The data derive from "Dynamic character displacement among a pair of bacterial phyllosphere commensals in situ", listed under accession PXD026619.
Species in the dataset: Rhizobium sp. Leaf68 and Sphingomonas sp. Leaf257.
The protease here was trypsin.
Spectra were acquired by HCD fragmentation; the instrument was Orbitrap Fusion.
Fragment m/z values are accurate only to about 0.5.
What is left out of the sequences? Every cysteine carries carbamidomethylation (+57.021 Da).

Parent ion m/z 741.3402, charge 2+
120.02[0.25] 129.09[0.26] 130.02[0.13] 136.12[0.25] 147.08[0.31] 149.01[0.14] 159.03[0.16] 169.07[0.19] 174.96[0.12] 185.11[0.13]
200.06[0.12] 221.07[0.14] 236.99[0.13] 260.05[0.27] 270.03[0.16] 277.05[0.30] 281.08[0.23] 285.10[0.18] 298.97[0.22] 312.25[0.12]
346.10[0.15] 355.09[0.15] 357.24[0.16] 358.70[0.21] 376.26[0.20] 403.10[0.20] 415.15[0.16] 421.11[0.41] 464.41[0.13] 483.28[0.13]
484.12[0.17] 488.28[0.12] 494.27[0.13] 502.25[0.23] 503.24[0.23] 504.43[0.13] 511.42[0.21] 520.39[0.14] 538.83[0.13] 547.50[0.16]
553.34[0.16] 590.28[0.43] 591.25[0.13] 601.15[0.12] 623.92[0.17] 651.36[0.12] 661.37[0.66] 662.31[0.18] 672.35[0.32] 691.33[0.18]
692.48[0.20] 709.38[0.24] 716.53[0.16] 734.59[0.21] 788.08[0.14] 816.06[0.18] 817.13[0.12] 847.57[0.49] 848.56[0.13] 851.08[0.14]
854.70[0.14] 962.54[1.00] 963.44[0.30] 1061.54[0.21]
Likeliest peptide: GSM[+15.9949]EVDWASGWIK (99%)
Molecular formula: C66H96N16O21S
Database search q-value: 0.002
Stretches of unproven order: G1-E4, G10-W11
Ion assignments:
147.08  y1
260.05  y2
503.24  y4
590.28  y5
661.37  y6
847.57  y7
962.54  y8
1061.54  y9
421.11  b4
129.09  y1-H2O
403.10  b4-H2O
502.25  b5-H2O
159.03  W immonium
591.25  y5+i
662.31  y6+i
848.56  y7+i
963.44  y8+i